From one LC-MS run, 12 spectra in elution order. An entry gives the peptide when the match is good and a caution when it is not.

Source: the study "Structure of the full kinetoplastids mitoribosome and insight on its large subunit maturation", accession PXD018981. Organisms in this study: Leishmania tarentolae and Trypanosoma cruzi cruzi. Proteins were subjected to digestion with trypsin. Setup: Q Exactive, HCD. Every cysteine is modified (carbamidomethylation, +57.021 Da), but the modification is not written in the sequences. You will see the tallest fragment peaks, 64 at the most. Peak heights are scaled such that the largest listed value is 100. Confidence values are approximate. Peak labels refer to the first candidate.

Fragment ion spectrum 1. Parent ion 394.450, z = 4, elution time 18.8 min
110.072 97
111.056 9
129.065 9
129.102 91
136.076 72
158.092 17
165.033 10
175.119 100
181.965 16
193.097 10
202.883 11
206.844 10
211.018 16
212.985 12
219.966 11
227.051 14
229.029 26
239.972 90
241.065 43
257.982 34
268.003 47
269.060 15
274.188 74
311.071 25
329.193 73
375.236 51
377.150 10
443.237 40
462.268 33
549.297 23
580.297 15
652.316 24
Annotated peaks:
| m/z | ion |
|---|---|
| 175.119 | y1 +R |
| 274.188 | y2 +V |
| 375.236 | y3 +T |
| 462.268 | y4 +S |
| 549.297 | y5 +S |
| 158.092 | y1-NH3 |
| 652.316 | b5-NH3 |
| 110.072 | Imm-H |
| 136.076 | Imm-Y |
Match: QQRQQHGYSSTVR [0.90]
Mods: none
Monoisotopic mass: 1573.7710 Da
Matched intensity: 44%
Bonds covered: 5 of 12
Organism: Leishmania tarentolae
Observed mass: 1573.771 Da

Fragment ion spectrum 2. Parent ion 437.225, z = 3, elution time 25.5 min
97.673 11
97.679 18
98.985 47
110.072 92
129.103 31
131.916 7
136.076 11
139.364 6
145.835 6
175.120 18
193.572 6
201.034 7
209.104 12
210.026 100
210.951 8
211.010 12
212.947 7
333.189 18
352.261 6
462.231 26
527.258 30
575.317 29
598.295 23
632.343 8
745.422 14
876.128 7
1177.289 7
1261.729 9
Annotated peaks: -
Match: unknown
Observed mass: 1308.653 Da

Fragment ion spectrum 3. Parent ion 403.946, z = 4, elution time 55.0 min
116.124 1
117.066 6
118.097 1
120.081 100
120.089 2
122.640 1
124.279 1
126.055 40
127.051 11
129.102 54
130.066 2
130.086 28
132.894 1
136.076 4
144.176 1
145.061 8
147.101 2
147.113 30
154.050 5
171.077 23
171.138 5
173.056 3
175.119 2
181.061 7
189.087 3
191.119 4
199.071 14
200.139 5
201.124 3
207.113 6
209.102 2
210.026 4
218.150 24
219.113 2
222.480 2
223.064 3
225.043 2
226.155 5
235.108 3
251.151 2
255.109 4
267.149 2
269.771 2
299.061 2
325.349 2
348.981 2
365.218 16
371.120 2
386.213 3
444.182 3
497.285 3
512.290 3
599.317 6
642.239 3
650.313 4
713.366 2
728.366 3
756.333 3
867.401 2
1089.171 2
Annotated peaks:
| m/z | ion |
|---|---|
| 147.113 | y1 +K |
| 218.150 | y2 +A |
| 365.218 | y3 +F |
| 512.290 | y4 +F |
| 599.317 | y5 +S |
| 728.366 | y6 +E |
| 129.102 | y1-H2O |
| 130.086 | y1-NH3 |
| 200.139 | y2-H2O |
| 201.124 | y2-NH3 |
| 199.071 | b2-H2O |
| 371.120 | b4-H2O |
| 867.401 | b8-H2O |
| 189.087 | a2 |
| 117.066 | int. SG-CO |
| 127.051 | int. SG-H2O |
| 145.061 | int. SG |
| 173.056 | int. GD |
| 191.119 | int. FA-CO |
| 207.113 | int. SF-CO |
| 219.113 | int. FA |
| 226.155 | int. PK |
| 235.108 | int. SF |
| 444.182 | int. GDDR |
| 497.285 | int. DRPK |
| 120.081 | Imm-F |
Match: ESGDDRPKESFFAK [0.90]
Mods: none
Monoisotopic mass: 1611.7529 Da
Matched intensity: 70%
Bonds covered: 6 of 13
Organism: Leishmania tarentolae
Observed mass: 1611.755 Da

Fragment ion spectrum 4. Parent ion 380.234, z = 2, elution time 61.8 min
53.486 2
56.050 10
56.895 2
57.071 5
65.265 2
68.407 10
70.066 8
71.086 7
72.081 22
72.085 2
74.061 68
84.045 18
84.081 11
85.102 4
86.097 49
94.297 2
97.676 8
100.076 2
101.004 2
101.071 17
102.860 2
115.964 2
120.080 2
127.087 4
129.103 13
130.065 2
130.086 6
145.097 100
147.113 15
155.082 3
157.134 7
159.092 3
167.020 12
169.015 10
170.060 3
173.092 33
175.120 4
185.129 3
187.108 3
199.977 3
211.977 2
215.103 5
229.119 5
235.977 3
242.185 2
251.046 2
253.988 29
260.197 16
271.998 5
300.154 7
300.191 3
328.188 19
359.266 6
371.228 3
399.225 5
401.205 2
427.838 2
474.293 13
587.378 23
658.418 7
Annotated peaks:
| m/z | ion |
|---|---|
| 147.113 | y1 +K |
| 260.197 | y2 +L |
| 359.266 | y3 +V |
| 474.293 | y4 +D |
| 587.378 | y5 +I |
| 658.418 | y6 +A |
| 173.092 | b2 +TA |
| 401.205 | b4 +ID |
| 129.103 | y1-H2O |
| 130.086 | y1-NH3 |
| 242.185 | y2-H2O |
| 155.082 | b2-H2O |
| 74.061 | a1 |
| 145.097 | a2 |
| 371.228 | precursor-H2O 2+ |
| 157.134 | int. AI-CO |
| 185.129 | int. AI |
| 187.108 | int. DV-CO |
| 215.103 | int. DV |
| 229.119 | int. ID |
| 300.154 | int. AID |
| 328.188 | int. IDV |
| 399.225 | int. AIDV |
| 72.081 | Imm-V |
| 84.081 | Imm-K-NH3 |
| 86.097 | Imm-L/I |
Match: TAIDVLK [0.98]
Mods: none
Monoisotopic mass: 758.4538 Da
Matched intensity: 70%
Bonds covered: 6 of 6
Organism: Leishmania tarentolae
Observed mass: 758.453 Da

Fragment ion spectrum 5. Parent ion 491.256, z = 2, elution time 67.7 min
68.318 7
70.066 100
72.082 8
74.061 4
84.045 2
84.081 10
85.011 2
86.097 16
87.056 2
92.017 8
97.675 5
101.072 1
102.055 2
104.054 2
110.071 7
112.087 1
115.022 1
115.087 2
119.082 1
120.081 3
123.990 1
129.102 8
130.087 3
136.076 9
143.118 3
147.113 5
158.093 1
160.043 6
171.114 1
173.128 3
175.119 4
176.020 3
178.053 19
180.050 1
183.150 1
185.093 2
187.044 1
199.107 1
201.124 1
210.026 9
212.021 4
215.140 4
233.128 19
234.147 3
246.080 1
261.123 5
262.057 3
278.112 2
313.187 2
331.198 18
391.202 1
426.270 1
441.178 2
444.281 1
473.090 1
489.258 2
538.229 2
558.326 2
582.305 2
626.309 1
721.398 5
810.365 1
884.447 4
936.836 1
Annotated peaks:
| m/z | ion |
|---|---|
| 147.113 | y1 +K |
| 234.147 | y2 +S |
| 331.198 | y3 +P |
| 444.281 | y4 +L |
| 558.326 | y5 +N |
| 721.398 | y6 +Y |
| 884.447 | y7 +Y |
| 261.123 | b2 +PY |
| 538.229 | b4 +YN |
| 129.102 | y1-H2O |
| 130.087 | y1-NH3 |
| 313.187 | y3-H2O |
| 426.270 | y4-H2O |
| 233.128 | a2 |
| 185.093 | int. PS |
| 278.112 | int. YN |
| 441.178 | int. YYN |
| 70.066 | Imm-P |
| 84.081 | Imm-K-NH3 |
| 86.097 | Imm-L/I |
| 87.056 | Imm-N |
| 136.076 | Imm-Y |
Match: PYYNLPSK [0.90]
Mods: none
Monoisotopic mass: 980.4967 Da
Matched intensity: 62%
Bonds covered: 7 of 7
Observed mass: 980.497 Da

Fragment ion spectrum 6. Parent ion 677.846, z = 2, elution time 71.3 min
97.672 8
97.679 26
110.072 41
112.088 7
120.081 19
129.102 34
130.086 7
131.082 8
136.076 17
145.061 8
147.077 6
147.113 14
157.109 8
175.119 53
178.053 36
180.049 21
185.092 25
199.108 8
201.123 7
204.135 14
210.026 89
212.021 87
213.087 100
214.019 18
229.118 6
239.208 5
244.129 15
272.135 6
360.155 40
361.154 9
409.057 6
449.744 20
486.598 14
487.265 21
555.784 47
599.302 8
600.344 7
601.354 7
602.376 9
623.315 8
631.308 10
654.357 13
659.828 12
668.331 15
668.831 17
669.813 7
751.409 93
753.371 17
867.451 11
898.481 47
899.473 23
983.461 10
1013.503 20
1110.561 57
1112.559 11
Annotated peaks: -
Match: no reliable match
Observed mass: 1353.677 Da
A peptide near this m/z would explain some peaks: SGVPDFPSTYRK/2 at m/z 677.34, with b2 145.061, y1 147.113, b3 244.129, y5 654.357, y6 751.409, y7 898.481, y8 1013.503, y9 1110.561

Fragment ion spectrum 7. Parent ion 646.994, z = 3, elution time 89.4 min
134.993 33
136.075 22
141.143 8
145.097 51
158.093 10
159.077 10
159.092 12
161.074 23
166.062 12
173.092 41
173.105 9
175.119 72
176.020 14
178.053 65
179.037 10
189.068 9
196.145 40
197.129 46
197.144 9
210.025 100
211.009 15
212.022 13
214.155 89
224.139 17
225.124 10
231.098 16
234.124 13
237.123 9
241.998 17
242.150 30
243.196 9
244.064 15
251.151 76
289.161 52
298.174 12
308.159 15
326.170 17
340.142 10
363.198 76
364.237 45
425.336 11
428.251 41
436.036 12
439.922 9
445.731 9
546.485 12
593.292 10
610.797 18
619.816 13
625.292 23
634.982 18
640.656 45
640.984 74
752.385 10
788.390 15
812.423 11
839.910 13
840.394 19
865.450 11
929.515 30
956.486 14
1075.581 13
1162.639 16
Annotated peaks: -
Match: no reliable match
Observed mass: 1937.960 Da

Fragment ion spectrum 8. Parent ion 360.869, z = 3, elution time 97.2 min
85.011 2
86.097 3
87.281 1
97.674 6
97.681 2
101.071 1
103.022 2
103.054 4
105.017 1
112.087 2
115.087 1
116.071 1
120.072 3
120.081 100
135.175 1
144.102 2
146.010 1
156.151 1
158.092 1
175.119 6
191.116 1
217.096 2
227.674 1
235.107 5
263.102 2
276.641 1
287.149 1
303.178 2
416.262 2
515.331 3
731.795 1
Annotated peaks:
| m/z | ion |
|---|---|
| 175.119 | y1 +R |
| 303.178 | y2 +Q |
| 416.262 | y3 +L |
| 515.331 | y4 +V |
| 263.102 | b2 +FD |
| 158.092 | y1-NH3 |
| 235.107 | a2 |
| 86.097 | Imm-L/I |
| 101.071 | Imm-Q |
| 112.087 | Imm-R-NH3 |
| 120.081 | Imm-F |
Match: FDFRVLQR [0.75]
Observed mass: 1079.585 Da

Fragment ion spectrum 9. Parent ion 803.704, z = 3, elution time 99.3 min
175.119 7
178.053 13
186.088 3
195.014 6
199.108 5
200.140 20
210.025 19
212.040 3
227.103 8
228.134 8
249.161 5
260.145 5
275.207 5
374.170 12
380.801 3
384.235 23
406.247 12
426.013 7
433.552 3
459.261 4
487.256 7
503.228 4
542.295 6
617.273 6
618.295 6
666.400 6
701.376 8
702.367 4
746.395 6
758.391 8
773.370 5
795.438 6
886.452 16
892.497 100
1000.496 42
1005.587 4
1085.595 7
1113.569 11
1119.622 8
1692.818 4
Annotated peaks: -
Match: no reliable match
Observed mass: 2408.090 Da

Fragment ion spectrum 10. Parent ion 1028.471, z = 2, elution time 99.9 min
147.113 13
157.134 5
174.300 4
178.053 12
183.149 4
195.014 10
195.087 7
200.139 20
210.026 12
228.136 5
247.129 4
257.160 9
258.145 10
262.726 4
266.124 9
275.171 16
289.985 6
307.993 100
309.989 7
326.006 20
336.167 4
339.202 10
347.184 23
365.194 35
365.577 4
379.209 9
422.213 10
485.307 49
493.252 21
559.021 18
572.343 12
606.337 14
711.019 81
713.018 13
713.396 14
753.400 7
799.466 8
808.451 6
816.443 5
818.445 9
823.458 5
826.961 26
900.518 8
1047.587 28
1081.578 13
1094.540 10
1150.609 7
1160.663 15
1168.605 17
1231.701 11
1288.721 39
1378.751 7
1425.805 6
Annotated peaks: -
Match: no reliable match
Observed mass: 2054.927 Da

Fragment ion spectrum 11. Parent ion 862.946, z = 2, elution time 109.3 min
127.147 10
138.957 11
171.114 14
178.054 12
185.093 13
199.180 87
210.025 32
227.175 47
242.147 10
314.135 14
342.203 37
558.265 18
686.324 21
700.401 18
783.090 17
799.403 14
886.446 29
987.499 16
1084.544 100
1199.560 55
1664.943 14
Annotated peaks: -
Match: unknown
Observed mass: 1723.877 Da

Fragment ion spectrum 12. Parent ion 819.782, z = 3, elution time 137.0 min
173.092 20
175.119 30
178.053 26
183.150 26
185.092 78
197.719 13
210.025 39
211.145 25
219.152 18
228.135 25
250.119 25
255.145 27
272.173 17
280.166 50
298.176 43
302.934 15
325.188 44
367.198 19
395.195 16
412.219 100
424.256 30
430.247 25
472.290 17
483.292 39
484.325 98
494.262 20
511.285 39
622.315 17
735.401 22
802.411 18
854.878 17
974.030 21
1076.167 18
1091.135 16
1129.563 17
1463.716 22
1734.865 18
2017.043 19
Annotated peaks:
| m/z | ion |
|---|---|
| 175.119 | y1 +R |
| 272.173 | y2 +P |
| 484.325 | y4 +VL |
| 974.030 | y18 2+ |
| 185.092 | b2 +SP |
| 298.176 | b3 +L |
| 412.219 | b4 +N |
| 511.285 | b5 +V |
| 255.145 | y2-NH3 |
| 280.166 | b3-H2O |
| 395.195 | b4-NH3 |
| 494.262 | b5-NH3 |
| 622.315 | b7-NH3 |
| 735.401 | b8-NH3 |
| 483.292 | a5 |
| 183.150 | int. PL-CO |
| 211.145 | int. PL |
| 228.135 | int. LN |
| 325.188 | int. PLN |
| 424.256 | int. PLNV |
Match: SPLNVGALPAEDPLRAWADVLPR [0.90]
Mods: none
Monoisotopic mass: 2456.3176 Da
Matched intensity: 68%
Bonds covered: 7 of 22
Organism: Leishmania tarentolae
Observed mass: 2456.324 Da